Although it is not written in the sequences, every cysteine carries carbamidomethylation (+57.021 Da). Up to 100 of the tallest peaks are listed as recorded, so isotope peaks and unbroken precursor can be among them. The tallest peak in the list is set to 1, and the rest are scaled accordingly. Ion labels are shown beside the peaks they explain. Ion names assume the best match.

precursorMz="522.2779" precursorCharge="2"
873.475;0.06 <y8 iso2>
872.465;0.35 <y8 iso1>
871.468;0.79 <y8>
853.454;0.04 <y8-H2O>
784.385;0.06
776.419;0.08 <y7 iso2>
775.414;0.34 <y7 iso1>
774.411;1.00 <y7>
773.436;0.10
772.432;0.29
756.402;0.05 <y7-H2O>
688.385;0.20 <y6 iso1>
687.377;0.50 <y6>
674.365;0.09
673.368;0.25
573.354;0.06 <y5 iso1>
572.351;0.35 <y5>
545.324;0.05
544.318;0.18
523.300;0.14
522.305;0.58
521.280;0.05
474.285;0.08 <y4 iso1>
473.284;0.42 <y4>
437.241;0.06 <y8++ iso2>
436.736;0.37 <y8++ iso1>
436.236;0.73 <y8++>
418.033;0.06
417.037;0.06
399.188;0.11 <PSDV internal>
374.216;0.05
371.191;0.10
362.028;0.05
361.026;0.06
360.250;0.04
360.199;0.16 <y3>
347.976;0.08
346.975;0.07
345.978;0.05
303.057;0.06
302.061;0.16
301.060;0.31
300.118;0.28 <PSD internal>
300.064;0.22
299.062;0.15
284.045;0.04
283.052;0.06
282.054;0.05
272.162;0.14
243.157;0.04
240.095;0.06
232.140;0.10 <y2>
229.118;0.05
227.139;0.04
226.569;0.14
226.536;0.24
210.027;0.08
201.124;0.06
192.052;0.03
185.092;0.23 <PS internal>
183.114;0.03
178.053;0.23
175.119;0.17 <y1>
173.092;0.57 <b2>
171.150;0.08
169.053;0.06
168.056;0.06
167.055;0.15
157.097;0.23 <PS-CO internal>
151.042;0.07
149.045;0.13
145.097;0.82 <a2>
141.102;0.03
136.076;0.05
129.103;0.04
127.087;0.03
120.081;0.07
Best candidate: TAPSDVLQGR, probability 0.99
PTMs: none
Elemental formula: C43H74N14O16
Mass error: +0.5 ppm
Share of listed intensity explained: 60%
Neutral mass: 1042.541 Da

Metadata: The sample: material: tomb wall material. Proteins were cut into peptides with trypsin. The instrument was Orbitrap Exploris 480, and the fragmentation method was HCD.